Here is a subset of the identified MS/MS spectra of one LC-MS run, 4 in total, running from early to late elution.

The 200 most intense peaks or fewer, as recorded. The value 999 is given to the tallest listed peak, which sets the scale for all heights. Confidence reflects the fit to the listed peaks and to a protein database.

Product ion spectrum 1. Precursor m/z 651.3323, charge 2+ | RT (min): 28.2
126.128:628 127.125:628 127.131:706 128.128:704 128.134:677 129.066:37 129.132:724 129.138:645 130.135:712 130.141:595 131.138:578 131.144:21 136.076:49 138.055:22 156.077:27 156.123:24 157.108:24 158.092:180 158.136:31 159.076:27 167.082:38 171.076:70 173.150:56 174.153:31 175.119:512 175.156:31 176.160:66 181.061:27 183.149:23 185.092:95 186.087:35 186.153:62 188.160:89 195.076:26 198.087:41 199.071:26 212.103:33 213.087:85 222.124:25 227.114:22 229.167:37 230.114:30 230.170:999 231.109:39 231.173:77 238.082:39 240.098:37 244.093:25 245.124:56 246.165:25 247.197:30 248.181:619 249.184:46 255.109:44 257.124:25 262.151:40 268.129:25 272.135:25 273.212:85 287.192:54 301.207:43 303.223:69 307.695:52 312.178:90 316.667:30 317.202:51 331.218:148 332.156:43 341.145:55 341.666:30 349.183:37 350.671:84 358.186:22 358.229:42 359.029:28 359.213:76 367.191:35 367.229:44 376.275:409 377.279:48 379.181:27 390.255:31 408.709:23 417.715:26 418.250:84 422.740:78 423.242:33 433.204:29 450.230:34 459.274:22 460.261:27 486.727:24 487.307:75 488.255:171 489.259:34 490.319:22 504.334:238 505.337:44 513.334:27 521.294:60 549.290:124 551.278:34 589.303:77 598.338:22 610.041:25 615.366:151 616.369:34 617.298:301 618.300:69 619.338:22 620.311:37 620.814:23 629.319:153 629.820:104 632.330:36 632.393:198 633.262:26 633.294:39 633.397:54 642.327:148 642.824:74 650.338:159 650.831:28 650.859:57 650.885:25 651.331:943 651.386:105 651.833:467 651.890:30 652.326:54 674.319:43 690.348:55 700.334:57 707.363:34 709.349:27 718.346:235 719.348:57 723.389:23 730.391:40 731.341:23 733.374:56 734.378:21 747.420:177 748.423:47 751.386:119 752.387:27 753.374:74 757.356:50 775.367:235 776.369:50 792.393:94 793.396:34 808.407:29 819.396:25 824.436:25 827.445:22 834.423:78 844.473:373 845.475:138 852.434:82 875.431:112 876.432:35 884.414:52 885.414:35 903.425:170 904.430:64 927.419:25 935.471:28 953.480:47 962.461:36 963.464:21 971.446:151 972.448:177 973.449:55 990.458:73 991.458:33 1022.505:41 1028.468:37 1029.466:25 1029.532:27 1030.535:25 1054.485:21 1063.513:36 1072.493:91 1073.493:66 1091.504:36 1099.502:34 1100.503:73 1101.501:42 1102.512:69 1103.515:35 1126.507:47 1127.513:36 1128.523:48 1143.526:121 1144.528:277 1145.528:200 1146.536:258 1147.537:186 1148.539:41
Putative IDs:
1. (tmt)-TSMTTTTSSR, probability 99%
Intensity explained: 54% | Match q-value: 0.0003 | Neutral mass: 1300.650 Da
Annotation: 126.13 -> reporter ion, 127.13 -> reporter ion, 127.13 -> reporter ion, 128.13 -> reporter ion, 128.13 -> reporter ion, 129.13 -> reporter ion, 129.14 -> reporter ion, 130.14 -> reporter ion, 130.14 -> reporter ion, 131.14 -> reporter ion, 131.14 -> reporter ion, 157.11 -> y1-H2O, 158.09 -> y1-NH3, 175.12 -> y1, 230.17 -> whole tag, 231.17 -> whole tag isotope, 245.12 -> y2-NH3, 262.15 -> y2, 303.22 -> a1, 331.22 -> b1, 332.16 -> y3-NH3, 349.18 -> y3, 390.26 -> a2, 418.25 -> b2, 433.20 -> y4-NH3, 450.23 -> y4, 521.29 -> a3, 549.29 -> b3, 551.28 -> y5, 632.33 -> b4-H2O, 642.33 -> prec-H2O(2+), 642.82 -> prec-H2O(2+) isotope, 651.33 -> prec(2+), 651.83 -> prec(2+) isotope, 723.39 -> a5, 733.37 -> b5-H2O, 734.38 -> b5-H2O isotope, 751.39 -> b5, 752.39 -> b5 isotope, 753.37 -> y7, 824.44 -> a6, 834.42 -> b6-H2O, 852.43 -> b6, 884.41 -> y8, 885.41 -> y8 isotope, 935.47 -> b7-H2O, 953.48 -> b7, 971.45 -> y9, 972.45 -> y9 isotope, 973.45 -> y9 2nd isotope, 1022.51 -> b8-H2O

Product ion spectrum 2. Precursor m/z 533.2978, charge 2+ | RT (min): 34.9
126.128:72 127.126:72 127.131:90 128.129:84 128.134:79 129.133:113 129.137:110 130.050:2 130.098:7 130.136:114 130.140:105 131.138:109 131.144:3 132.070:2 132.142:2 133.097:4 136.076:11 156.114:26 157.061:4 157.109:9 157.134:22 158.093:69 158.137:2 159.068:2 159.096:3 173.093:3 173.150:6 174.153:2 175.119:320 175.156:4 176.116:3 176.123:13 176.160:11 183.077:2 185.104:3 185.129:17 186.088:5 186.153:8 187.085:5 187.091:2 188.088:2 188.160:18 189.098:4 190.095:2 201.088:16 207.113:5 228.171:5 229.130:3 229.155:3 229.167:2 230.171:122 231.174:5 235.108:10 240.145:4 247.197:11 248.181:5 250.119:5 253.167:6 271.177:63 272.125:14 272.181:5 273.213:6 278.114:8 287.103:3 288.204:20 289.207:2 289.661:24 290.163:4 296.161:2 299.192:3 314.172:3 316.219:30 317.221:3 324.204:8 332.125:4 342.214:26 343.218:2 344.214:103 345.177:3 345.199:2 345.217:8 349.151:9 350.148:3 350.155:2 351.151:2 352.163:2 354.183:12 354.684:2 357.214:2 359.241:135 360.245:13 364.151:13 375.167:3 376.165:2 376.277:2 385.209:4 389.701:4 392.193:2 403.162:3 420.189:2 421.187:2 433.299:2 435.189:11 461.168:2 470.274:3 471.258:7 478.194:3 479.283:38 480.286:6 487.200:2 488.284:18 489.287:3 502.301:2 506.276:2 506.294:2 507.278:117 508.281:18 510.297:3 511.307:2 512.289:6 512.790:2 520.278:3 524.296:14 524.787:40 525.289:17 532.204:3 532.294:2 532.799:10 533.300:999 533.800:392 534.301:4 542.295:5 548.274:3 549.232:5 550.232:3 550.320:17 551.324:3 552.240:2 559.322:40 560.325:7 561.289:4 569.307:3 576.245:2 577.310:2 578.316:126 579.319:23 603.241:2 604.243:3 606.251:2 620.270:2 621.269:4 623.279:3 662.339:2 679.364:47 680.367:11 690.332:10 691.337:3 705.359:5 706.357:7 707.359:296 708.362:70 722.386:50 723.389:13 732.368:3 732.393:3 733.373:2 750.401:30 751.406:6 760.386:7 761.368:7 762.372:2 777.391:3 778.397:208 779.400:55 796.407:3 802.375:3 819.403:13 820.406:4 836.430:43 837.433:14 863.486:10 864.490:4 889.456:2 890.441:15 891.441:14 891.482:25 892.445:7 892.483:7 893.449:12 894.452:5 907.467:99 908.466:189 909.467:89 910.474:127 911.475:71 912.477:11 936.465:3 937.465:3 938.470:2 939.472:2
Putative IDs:
1. (tmt)-NYAEALR, probability 99%
Intensity explained: 81% | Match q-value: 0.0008 | Organism: Drosophila melanogaster | Neutral mass: 1064.581 Da
Annotation: 126.13 -> reporter ion, 127.13 -> reporter ion, 127.13 -> reporter ion, 128.13 -> reporter ion, 128.13 -> reporter ion, 129.13 -> reporter ion, 129.14 -> reporter ion, 130.14 -> reporter ion, 130.14 -> reporter ion, 131.14 -> reporter ion, 131.14 -> reporter ion, 132.14 -> reporter ion isotope, 136.08 -> Y immonium, 157.11 -> y1-H2O, 157.13 -> AL-CO internal, 158.09 -> y1-NH3, 158.14 -> AL-CO internal isotope, 159.10 -> y1-NH3 isotope, 173.09 -> AE-CO internal, 175.12 -> y1, 176.12 -> y1 isotope, 183.08 -> AE-H2O internal, 185.13 -> AL internal, 201.09 -> AE internal, 207.11 -> YA-CO internal, 230.17 -> whole tag, 231.17 -> whole tag isotope, 235.11 -> YA internal, 271.18 -> y2-NH3, 272.13 -> AEA internal, 272.18 -> y2-NH3 isotope, 288.20 -> y2, 289.21 -> y2 isotope, 296.16 -> EAL-H2O internal, 314.17 -> EAL internal, 316.22 -> a1, 317.22 -> a1 isotope, 342.21 -> y3-NH3, 343.22 -> y3-NH3 isotope, 344.21 -> b1, 345.22 -> b1 isotope, 359.24 -> y3, 360.25 -> y3 isotope, 364.15 -> YAE internal, 385.21 -> AEAL internal, 435.19 -> YAEA internal, 470.27 -> y4-H2O, 471.26 -> y4-NH3, 479.28 -> a2, 480.29 -> a2 isotope, 488.28 -> y4, 489.29 -> y4 isotope, 507.28 -> b2, 508.28 -> b2 isotope, 524.30 -> prec-H2O(2+), 524.79 -> prec-NH3(2+), 525.29 -> prec-NH3(2+) isotope, 533.30 -> prec(2+), 533.80 -> prec(2+) isotope, 534.30 -> prec(2+) 2nd isotope, 542.30 -> y5-NH3, 550.32 -> a3, 551.32 -> a3 isotope, 559.32 -> y5, 560.33 -> y5 isotope, 561.29 -> b3-NH3, 578.32 -> b3, 579.32 -> b3 isotope, 679.36 -> a4, 680.37 -> a4 isotope, 690.33 -> b4-NH3, 691.34 -> b4-NH3 isotope, 705.36 -> y6-NH3, 707.36 -> b4, 708.36 -> b4 isotope, 722.39 -> y6, 723.39 -> y6 isotope, 750.40 -> a5, 751.41 -> a5 isotope, 760.39 -> b5-H2O, 761.37 -> b5-NH3, 762.37 -> b5-NH3 isotope, 778.40 -> b5, 779.40 -> b5 isotope, 863.49 -> a6, 864.49 -> a6 isotope, 891.48 -> b6, 892.48 -> b6 isotope

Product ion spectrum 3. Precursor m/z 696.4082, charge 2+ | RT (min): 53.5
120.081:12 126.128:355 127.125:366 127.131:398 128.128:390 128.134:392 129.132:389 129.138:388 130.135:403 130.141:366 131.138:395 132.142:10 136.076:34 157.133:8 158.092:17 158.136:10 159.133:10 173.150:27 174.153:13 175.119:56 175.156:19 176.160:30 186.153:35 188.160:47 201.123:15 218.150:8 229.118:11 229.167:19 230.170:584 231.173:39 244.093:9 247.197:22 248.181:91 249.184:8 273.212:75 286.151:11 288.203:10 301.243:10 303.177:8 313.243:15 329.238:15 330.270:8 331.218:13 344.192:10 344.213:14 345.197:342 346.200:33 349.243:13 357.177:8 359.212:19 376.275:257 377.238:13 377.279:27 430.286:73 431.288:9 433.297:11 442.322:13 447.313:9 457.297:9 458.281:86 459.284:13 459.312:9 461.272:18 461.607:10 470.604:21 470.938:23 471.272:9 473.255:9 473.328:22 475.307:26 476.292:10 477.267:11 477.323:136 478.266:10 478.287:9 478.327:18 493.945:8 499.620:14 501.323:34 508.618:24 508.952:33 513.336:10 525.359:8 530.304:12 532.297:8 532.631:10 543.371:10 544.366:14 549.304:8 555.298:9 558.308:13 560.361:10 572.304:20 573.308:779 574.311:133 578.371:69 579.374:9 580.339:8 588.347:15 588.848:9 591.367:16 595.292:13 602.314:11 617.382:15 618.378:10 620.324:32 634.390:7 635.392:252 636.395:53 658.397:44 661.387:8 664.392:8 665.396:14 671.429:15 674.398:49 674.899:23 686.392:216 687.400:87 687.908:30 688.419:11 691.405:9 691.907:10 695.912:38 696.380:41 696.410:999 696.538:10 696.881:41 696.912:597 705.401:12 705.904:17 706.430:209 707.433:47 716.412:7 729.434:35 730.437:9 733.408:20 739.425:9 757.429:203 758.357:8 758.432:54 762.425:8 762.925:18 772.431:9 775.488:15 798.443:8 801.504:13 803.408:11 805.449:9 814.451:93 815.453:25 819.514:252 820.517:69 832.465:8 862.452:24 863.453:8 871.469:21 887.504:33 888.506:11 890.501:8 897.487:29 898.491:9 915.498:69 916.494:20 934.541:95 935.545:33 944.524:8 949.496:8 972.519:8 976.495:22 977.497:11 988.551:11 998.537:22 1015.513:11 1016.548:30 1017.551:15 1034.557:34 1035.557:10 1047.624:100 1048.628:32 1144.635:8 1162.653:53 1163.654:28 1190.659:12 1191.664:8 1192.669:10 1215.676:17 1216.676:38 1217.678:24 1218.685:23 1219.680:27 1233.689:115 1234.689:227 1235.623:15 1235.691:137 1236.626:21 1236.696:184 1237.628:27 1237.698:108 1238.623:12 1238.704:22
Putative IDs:
1. (tmt)-DLDLAGTTK(tmt), probability 99%
Intensity explained: 77% | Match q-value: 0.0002 | Neutral mass: 1390.802 Da
Annotation: 126.13 -> reporter ion, 127.13 -> reporter ion, 127.13 -> reporter ion, 128.13 -> reporter ion, 128.13 -> reporter ion, 129.13 -> reporter ion, 129.14 -> reporter ion, 130.14 -> reporter ion, 130.14 -> reporter ion, 131.14 -> reporter ion, 132.14 -> reporter ion isotope, 201.12 -> LD-CO internal, 229.12 -> LD internal, 230.17 -> whole tag, 231.17 -> whole tag isotope, 345.20 -> b1, 346.20 -> b1 isotope, 357.18 -> DLAG internal, 376.28 -> y1, 377.28 -> y1 isotope, 430.29 -> a2, 431.29 -> a2 isotope, 458.28 -> b2, 459.28 -> b2 isotope, 459.31 -> y2-H2O, 477.32 -> y2, 478.33 -> y2 isotope, 555.30 -> b3-H2O, 560.36 -> y3-H2O, 573.31 -> b3, 574.31 -> b3 isotope, 578.37 -> y3, 579.37 -> y3 isotope, 617.38 -> y4-H2O, 635.39 -> y4, 636.40 -> y4 isotope, 658.40 -> a4, 686.39 -> b4, 687.40 -> b4 isotope, 688.42 -> y5-H2O, 696.41 -> prec(2+), 696.91 -> prec(2+) isotope, 706.43 -> y5, 707.43 -> y5 isotope, 729.43 -> a5, 730.44 -> a5 isotope, 739.43 -> b5-H2O, 757.43 -> b5, 758.43 -> b5 isotope, 801.50 -> y6-H2O, 814.45 -> b6, 815.45 -> b6 isotope, 819.51 -> y6, 820.52 -> y6 isotope, 887.50 -> a7, 888.51 -> a7 isotope, 897.49 -> b7-H2O, 898.49 -> b7-H2O isotope, 915.50 -> b7, 916.49 -> b7 isotope, 934.54 -> y7, 935.55 -> y7 isotope, 988.55 -> a8, 998.54 -> b8-H2O, 1016.55 -> b8, 1017.55 -> b8 isotope, 1047.62 -> y8, 1048.63 -> y8 isotope

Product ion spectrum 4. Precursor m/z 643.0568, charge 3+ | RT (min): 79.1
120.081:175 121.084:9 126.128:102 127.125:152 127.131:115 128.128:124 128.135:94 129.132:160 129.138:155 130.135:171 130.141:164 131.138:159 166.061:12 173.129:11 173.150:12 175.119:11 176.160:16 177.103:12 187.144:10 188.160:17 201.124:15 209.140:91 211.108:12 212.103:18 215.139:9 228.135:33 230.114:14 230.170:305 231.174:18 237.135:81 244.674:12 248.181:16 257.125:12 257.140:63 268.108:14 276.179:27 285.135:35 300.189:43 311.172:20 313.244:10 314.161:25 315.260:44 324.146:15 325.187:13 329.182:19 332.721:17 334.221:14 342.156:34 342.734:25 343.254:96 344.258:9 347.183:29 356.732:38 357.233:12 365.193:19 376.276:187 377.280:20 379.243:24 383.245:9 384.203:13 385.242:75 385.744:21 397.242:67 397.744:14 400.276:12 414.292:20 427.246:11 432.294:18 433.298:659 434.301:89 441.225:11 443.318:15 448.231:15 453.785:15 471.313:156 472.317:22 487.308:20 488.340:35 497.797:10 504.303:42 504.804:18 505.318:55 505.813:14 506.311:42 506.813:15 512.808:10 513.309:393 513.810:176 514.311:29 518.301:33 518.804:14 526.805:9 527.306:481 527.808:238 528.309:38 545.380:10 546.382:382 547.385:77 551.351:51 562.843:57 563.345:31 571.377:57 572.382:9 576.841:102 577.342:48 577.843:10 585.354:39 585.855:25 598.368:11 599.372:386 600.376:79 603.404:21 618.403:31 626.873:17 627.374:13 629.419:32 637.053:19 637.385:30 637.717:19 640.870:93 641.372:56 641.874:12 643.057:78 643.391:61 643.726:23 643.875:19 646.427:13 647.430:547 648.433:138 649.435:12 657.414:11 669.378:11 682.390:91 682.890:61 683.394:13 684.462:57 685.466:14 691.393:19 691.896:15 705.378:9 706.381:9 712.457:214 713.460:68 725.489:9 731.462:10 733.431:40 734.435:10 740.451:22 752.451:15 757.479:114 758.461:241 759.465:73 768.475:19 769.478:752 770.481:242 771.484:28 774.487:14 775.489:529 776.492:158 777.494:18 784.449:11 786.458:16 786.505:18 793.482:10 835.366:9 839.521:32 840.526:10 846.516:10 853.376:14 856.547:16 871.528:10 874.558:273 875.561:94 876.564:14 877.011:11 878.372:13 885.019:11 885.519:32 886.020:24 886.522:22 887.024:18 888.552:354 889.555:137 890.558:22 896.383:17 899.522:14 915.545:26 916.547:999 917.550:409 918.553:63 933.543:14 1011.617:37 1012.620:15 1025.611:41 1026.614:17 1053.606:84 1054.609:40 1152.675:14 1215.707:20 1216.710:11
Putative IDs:
1. (tmt)-LQQIGFHVQTIGK(tmt), probability 99%
Intensity explained: 84% | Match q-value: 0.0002 | Organism: Drosophila melanogaster | Neutral mass: 1926.149 Da
Annotation: 120.08 -> F immonium, 121.08 -> F immonium isotope, 126.13 -> reporter ion, 127.13 -> reporter ion, 127.13 -> reporter ion, 128.13 -> reporter ion, 128.14 -> reporter ion, 129.13 -> reporter ion, 129.14 -> reporter ion, 130.14 -> reporter ion, 130.14 -> reporter ion, 131.14 -> reporter ion, 187.14 -> TI-CO internal, 209.14 -> HV-CO internal, 212.10 -> QT-H2O internal, 215.14 -> TI internal, 228.14 -> VQ internal, 230.11 -> QT internal, 230.17 -> whole tag, 231.17 -> whole tag isotope, 237.14 -> HV internal, 257.13 -> QQ internal, 257.14 -> FH-CO internal, 285.14 -> FH internal, 311.17 -> VQT-H2O internal, 315.26 -> a1, 329.18 -> VQT internal, 342.16 -> GFH internal, 343.25 -> b1, 344.26 -> b1 isotope, 365.19 -> HVQ internal, 376.28 -> y1, 377.28 -> y1 isotope, 379.24 -> y5-H2O(2+), 384.20 -> FHV internal, 433.30 -> y2, 434.30 -> y2 isotope, 441.23 -> GFHV internal, 443.32 -> a2, 471.31 -> b2, 472.32 -> b2 isotope, 497.80 -> y7-NH3(2+), 506.31 -> y7(2+), 506.81 -> y7(2+) isotope, 518.30 -> b7-H2O(2+), 518.80 -> b7-H2O(2+) isotope, 527.31 -> b7(2+), 527.81 -> b7(2+) isotope, 528.31 -> b7(2+) 2nd isotope, 546.38 -> y3, 547.39 -> y3 isotope, 571.38 -> a3, 572.38 -> a3 isotope, 576.84 -> b8(2+), 577.34 -> b8(2+) isotope, 577.84 -> b8(2+) 2nd isotope, 599.37 -> b3, 600.38 -> b3 isotope, 629.42 -> y4-H2O, 637.05 -> prec-H2O(3+), 637.39 -> prec-NH3(3+), 637.72 -> prec-NH3(3+) isotope, 640.87 -> b9(2+), 641.37 -> b9(2+) isotope, 641.87 -> b9(2+) 2nd isotope, 643.06 -> prec(3+), 643.39 -> prec(3+) isotope, 643.73 -> prec(3+) 2nd isotope, 647.43 -> y4, 648.43 -> y4 isotope, 649.44 -> y4 2nd isotope, 682.39 -> b10-H2O(2+), 682.89 -> b10-H2O(2+) isotope, 683.39 -> b10-H2O(2+) 2nd isotope, 684.46 -> a4, 685.47 -> a4 isotope, 691.39 -> b10(2+), 691.90 -> b10(2+) isotope, 712.46 -> b4, 713.46 -> b4 isotope, 752.45 -> b5-NH3, 757.48 -> y5-H2O, 758.46 -> y5-NH3, 759.47 -> y5-NH3 isotope, 769.48 -> b5, 770.48 -> b5 isotope, 771.48 -> b5 2nd isotope, 775.49 -> y5, 776.49 -> y5 isotope, 777.49 -> y5 2nd isotope, 784.45 -> y12-NH3(2+), 856.55 -> y6-H2O, 874.56 -> y6, 875.56 -> y6 isotope, 876.56 -> y6 2nd isotope, 888.55 -> a6, 889.56 -> a6 isotope, 890.56 -> a6 2nd isotope, 899.52 -> b6-NH3, 916.55 -> b6, 917.55 -> b6 isotope, 918.55 -> b6 2nd isotope, 1011.62 -> y7, 1012.62 -> y7 isotope, 1025.61 -> a7, 1026.61 -> a7 isotope, 1053.61 -> b7, 1054.61 -> b7 isotope, 1152.68 -> b8, 1215.71 -> y9, 1216.71 -> y9 isotope

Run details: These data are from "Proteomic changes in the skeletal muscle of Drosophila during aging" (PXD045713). The biological source of the sample is Drosophila melanogaster. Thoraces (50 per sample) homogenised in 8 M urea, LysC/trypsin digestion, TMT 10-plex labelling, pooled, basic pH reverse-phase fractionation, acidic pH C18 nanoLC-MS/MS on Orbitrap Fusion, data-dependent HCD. Recorded for this sample: run type: fraction series; strain: w1118; material: thorax (skeletal muscle), male; mixed conditions: age 1 week and 8 weeks; fraction: 14. The digestion used trypsin. Data were collected with HCD fragmentation on Orbitrap Fusion.